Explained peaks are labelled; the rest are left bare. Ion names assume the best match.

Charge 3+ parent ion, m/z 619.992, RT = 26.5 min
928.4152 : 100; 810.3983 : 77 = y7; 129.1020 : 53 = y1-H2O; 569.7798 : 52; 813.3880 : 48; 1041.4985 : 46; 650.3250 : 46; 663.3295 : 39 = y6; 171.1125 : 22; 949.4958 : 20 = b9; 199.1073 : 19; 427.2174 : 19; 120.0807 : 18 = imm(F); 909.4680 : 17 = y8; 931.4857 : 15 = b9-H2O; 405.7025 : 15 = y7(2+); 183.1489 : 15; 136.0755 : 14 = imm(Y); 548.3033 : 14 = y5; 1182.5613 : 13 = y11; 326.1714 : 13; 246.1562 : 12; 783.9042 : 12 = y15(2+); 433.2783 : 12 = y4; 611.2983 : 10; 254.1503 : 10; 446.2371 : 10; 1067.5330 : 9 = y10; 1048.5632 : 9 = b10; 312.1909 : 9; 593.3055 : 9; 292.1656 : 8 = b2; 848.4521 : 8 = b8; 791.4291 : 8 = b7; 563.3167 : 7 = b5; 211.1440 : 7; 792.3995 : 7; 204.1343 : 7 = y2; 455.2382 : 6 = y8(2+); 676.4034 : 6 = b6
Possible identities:
  YKGTLLDGTVFDDTKGK, firm
PTMs: none | Elemental formula: C83H132N20O28 | Theoretical neutral mass: 1856.9520 Da | Matched intensity: 46% | Backbone bonds with an ion: 11 of 16 | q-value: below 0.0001 | Protein: Peptidyl-prolyl cis-trans isomerase (Amuc_1282, B2URM2) | Residues: 172-188 | Order not shown by the fragments: Y1-K2, G3-L5, T14-K15, G16-K17
Likely also present: TPIDYGFAEAR [z=2] - 199.1073 -> b2, 246.1562 -> y2, 312.1909 -> b3, 427.2174 -> b4, 446.2371 -> y4, 593.3055 -> y5, 650.3250 -> y6, 813.3880 -> y7, 928.4152 -> y8, 1041.4985 -> y9

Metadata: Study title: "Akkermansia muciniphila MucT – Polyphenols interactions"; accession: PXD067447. Sample organism: Akkermansia muciniphila ATCC BAA-835. Sample details: strain: MucT (ATCC BAA-835); material: cells; medium: basal medium; treatment: vehicle control; time: 21 h. The digestion used trypsin. Note that the data were acquired on Orbitrap Exploris 480 with HCD fragmentation.